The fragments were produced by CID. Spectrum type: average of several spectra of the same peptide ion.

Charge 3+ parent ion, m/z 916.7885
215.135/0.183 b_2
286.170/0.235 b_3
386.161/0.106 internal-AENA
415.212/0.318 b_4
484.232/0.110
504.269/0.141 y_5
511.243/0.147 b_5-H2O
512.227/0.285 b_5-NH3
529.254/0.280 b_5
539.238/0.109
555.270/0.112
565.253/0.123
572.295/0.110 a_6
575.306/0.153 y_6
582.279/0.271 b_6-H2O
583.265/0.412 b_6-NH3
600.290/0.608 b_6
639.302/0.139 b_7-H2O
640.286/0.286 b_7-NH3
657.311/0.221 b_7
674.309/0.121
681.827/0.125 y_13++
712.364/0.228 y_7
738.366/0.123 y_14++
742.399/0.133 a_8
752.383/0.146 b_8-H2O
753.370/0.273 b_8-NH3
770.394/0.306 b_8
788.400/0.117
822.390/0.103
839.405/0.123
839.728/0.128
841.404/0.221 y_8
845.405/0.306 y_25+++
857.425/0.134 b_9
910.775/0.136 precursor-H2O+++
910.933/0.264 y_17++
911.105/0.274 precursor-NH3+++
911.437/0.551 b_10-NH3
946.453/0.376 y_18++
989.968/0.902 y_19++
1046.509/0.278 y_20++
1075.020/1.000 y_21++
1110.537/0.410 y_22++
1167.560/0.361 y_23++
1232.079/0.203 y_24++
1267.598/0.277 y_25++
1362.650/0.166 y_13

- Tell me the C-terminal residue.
  Lysine, symbol K.

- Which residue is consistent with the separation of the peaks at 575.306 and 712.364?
  The peaks are 137.058 apart, matching histidine (H) with residue mass 137.059.

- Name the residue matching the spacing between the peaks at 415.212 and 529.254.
  Taking the difference yields 114.042, in agreement with asparagine (N), residue mass 114.043.

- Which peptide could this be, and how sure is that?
  TLAENAGLSAMDVISSLYAEHASGNVK
Certainty: 0.99